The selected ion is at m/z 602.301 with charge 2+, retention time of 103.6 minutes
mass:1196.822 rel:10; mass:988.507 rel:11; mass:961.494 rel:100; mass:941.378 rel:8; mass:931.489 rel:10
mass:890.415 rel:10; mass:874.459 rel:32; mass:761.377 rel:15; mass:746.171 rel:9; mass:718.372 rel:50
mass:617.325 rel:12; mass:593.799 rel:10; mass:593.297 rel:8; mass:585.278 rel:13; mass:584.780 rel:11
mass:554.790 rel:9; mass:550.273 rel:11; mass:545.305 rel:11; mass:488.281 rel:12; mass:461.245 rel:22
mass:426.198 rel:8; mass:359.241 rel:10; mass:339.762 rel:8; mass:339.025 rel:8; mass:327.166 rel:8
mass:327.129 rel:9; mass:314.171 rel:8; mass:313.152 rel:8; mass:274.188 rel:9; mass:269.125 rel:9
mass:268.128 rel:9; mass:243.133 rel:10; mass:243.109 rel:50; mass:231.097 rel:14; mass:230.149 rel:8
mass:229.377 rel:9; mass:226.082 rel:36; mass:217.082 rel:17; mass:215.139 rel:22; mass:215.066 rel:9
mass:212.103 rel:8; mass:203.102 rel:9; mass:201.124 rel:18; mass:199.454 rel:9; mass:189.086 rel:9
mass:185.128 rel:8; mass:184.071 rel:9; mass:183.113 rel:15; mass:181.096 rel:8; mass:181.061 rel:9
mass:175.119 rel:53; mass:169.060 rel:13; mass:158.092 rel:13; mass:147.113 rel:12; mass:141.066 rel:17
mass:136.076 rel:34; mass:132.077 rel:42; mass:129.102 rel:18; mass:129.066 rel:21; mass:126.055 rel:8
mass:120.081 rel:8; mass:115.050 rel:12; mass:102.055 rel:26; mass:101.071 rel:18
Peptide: NQSGVTEEALR
How sure: 99%
Modified residues: none
Formula: C48H82N16O20
Share of listed intensity explained: 42%
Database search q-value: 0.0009
Measured neutral mass: 1202.587 Da
Identified fragments:
y9: 961.494
y1: 175.119
b2: 243.109
y6: 718.372
b2-NH3: 226.082
y8: 874.459
imm. E: 102.055
imm. Q: 101.071
y1-NH3: 158.092
y4: 488.281
y5: 617.325
prec-H2O 2+ iso1: 593.799
y3: 359.241
prec-H2O 2+: 593.297
internal EAL: 314.171

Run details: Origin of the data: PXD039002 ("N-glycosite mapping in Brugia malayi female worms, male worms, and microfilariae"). Source organism: Brugia malayi. Conditions of this sample: material: whole worms; time: adult male; treatment: PNGase F deglycosylation in 18O water; extract: total tryptic peptides (no enrichment). Digestion protease: trypsin. Run on Q Exactive.